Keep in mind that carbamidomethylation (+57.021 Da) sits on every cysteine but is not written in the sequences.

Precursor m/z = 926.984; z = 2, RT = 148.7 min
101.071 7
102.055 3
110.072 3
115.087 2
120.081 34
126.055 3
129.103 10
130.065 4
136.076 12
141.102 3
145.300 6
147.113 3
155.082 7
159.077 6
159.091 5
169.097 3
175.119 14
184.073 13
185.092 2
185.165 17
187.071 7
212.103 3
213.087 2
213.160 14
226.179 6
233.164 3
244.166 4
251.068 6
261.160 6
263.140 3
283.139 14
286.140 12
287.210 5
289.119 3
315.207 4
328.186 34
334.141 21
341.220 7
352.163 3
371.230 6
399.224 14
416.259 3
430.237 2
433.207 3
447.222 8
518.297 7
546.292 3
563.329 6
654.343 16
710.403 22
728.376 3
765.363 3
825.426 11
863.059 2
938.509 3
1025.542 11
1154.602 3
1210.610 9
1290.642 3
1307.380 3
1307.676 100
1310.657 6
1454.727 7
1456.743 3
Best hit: LVDAFPGQSIDFFGAIR, moderate, 80%; alternatively LVDAFPGQSIDFFGALR, very weak, 20%
Measured neutral mass: 1851.953 Da
Explained peaks, assuming the first:
101.071 7 immonium Q
102.055 3 ?
110.072 3 ?
115.087 2 ?
120.081 34 immonium F
126.055 3 ?
129.103 10 ?
130.065 4 ?
136.076 12 ?
141.102 3 ?
145.300 6 ?
147.113 3 ?
155.082 7 int(PG)
159.077 6 int(DA-CO)
159.091 5 ?
169.097 3 ?
175.119 14 y1
184.073 13 ?
185.092 2 ?
185.165 17 a2
187.071 7 int(DA)
212.103 3 ?
213.087 2 ?
213.160 14 b2
226.179 6 ?
233.164 3 ?
244.166 4 ?
251.068 6 ?
261.160 6 ?
263.140 3 ?
283.139 14 int(PGQ)
286.140 12 int(VDA)
287.210 5 ?
289.119 3 ?
315.207 4 ?
328.186 34 b3
334.141 21 int(DAF)
341.220 7 ?
352.163 3 int(FFG)
371.230 6 a4
399.224 14 b4
416.259 3 y4
430.237 2 ?
433.207 3 int(VDAF)
447.222 8 ?
518.297 7 a5
546.292 3 b5
563.329 6 y5
654.343 16 y12^2+
710.403 22 y6
728.376 3 ?
765.363 3 ?
825.426 11 y7
863.059 2 ?
938.509 3 y8
1025.542 11 y9
1154.602 3 ?
1210.610 9 y11
1290.642 3 b12
1307.380 3 ?
1307.676 100 y12
1310.657 6 ?
1454.727 7 y13
1456.743 3 ?

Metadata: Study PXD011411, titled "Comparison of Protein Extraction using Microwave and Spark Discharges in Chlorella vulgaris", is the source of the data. Taxonomy: Chlorella vulgaris. Sample details: material: whole cells; treatment: spark discharge; extract: pellet; time: directly processed. The protein sample was treated with trypsin for digestion. Spectra were acquired by HCD fragmentation; the instrument was Q Exactive.